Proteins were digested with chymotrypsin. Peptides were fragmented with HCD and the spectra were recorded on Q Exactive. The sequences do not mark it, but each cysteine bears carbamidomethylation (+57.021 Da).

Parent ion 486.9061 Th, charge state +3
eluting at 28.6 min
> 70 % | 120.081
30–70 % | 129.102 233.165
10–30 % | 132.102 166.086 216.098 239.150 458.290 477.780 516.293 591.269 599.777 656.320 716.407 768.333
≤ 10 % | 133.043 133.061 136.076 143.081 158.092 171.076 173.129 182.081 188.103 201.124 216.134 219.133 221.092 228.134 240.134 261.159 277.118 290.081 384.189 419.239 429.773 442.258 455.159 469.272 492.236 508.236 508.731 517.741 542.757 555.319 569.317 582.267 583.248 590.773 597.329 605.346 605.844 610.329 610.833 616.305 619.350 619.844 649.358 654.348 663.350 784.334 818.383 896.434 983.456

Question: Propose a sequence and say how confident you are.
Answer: FINTSKGQKCEF (99%)

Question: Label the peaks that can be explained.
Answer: 120.081 -> immonium F | 133.043 -> immonium C(cam) | 166.086 -> y_1 | 188.103 -> internal NT-CO | 216.098 -> internal NT | 216.134 -> internal SK | 228.134 -> internal IN | 233.165 -> a_2 | 261.159 -> b_2 | 277.118 -> y_2-H2O | 290.081 -> internal CE | 455.159 -> y_3 | 492.236 -> y_8²⁺ | 542.757 -> y_9²⁺ | 583.248 -> y_4 | 590.773 -> y_10-H2O²⁺ | 591.269 -> y_10-NH3²⁺ | 599.777 -> y_10²⁺ | 656.320 -> y_11²⁺ | 768.333 -> y_6 | 896.434 -> y_7 | 983.456 -> y_8

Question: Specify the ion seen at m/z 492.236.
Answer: m/z: 492.236 | Ion: y_8²⁺ | Description: the last 8 residues (SKGQKCEF), charge 2+

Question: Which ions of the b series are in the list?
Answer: b2.